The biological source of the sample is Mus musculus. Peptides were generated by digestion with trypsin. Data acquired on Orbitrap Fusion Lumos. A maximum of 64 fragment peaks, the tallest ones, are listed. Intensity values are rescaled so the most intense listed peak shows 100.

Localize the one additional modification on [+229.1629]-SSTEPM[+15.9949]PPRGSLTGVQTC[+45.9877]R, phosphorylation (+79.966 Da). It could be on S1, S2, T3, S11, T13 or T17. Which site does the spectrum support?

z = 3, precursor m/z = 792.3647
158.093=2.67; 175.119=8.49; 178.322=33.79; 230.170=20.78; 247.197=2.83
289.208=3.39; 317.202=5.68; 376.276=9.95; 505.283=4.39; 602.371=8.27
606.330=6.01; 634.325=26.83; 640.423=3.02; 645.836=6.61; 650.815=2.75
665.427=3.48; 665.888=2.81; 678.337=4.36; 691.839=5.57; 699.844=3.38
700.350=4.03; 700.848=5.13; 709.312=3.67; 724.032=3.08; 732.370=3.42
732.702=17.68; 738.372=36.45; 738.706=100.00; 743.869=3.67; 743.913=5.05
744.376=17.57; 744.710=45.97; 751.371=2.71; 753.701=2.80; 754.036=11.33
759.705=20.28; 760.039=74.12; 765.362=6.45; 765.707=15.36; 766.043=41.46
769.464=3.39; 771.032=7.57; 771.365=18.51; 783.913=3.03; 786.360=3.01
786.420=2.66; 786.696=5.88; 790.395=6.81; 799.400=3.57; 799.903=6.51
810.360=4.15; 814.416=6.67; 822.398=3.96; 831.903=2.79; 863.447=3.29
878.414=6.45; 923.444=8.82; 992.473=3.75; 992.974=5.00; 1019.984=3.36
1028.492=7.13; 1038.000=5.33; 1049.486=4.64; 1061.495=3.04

Supporting ion data: y7 at 810.360 and y8 at 923.444. Fit: S11, not T13. Compatible with y6 at 709.312, y7 at 810.360 and y8 at 923.444: S11. Not compatible: T17. Putting the modification on S11 matches b3 at 505.283 and b6 at 878.414; putting it on T3 does not. The modification is assigned to S11: [+229.1629]-SSTEPM[+15.9949]PPRGS[+79.9663]LTGVQTC[+45.9877]R.

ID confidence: almost certain
Identified fragments: {"175.119": "y1", "709.312": "y6", "810.360": "y7", "923.444": "y8", "317.202": "b1", "505.283": "b3", "634.325": "b4", "878.414": "b6", "158.093": "y1-NH3", "992.473": "y9-H3PO4", "1049.486": "y10-H3PO4", "700.350": "y13-H3PO4(2+)", "822.398": "y15-H3PO4(2+)", "814.416": "b6-CH4SO", "289.208": "a1", "606.330": "a4", "759.705": "parent-H3PO4(3+)", "771.032": "parent-CH4SO(3+)", "786.360": "parent-H2O(3+)", "230.170": "intact tag", "700.848": "y13-H3PO4(2+) isotope", "771.365": "parent-CH4SO(3+) isotope", "786.696": "parent-H2O(3+) isotope"}